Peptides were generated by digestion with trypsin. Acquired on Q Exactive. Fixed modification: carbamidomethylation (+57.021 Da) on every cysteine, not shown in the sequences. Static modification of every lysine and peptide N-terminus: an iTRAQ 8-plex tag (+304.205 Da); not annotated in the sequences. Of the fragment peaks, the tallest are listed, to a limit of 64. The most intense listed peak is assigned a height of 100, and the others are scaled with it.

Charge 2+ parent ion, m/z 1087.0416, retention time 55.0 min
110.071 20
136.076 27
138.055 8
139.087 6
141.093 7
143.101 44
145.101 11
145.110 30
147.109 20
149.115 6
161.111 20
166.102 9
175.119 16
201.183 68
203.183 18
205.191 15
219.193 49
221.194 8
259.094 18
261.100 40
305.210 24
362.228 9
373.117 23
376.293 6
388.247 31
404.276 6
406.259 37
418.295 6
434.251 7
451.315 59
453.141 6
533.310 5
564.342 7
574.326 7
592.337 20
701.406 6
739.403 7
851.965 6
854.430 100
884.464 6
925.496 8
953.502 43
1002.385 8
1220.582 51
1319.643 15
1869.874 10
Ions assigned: 451.315 [y1]; 701.406 [y3]; 1220.582 [y7]; 1319.643 [y8]; 406.259 [b1]; 592.337 [b2]; 739.403 [b3]; 854.430 [b4]; 953.502 [b5]; 574.326 [b2-H2O]; 564.342 [a2]; 925.496 [a5]; 373.117 [int PCD]; 136.076 [immonium Y]; 305.210 [cleaved tag]
Leading candidate: TWFDVPCDFSYK
Reliability: 0.99
Modified residues: only the fixed ones
Molecular formula: C88[13C]14H145N21[15N]2O27S
Precursor error: -5.7 ppm
Explained intensity: 46%
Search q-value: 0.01
Protein: C-type lectin (C5MR72)
Residues: 241-252
Organism: Ctenopharyngodon idella
Observed mass: 2172.069 Da